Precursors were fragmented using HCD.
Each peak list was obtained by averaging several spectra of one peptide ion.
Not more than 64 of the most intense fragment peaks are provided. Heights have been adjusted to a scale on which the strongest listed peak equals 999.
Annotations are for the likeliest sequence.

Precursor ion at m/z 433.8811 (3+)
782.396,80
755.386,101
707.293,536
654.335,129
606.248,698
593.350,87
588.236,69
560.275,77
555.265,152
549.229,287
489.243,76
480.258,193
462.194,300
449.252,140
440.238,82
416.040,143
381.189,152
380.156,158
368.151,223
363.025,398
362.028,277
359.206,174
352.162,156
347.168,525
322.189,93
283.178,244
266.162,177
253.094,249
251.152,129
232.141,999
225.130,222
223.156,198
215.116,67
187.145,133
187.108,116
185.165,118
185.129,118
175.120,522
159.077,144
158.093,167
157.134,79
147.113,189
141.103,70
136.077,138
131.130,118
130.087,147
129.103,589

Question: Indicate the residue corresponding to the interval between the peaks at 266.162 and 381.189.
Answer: The gap amounts to 115.027; the matching residue is aspartate (D) at residue mass 115.027.

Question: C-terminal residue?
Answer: Arginine, i.e. R.

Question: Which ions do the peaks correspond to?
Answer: [(158.093, "y1-NH3"), (159.077, "int. TG"), (175.120, "y1"), (215.116, "y2-NH3"), (232.141, "y2"), (253.094, "int. HD"), (266.162, "b2"), (347.168, "y3"), (352.162, "int. HDV"), (381.189, "b3"), (462.194, "y4"), (480.258, "b4"), (549.229, "y5"), (588.236, "y6-H2O"), (606.248, "y6"), (707.293, "y7")]

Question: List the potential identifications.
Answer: KHDVLTGSDDGR
Reliability: 0.99
Could also be: -

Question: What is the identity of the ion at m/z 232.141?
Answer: At m/z 232.141: y2, corresponding to the last 2 residues (GR), charge 1+.

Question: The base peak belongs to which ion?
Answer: Ion y2 is the peak at m/z 232.141: the last 2 residues (GR), charge 1+.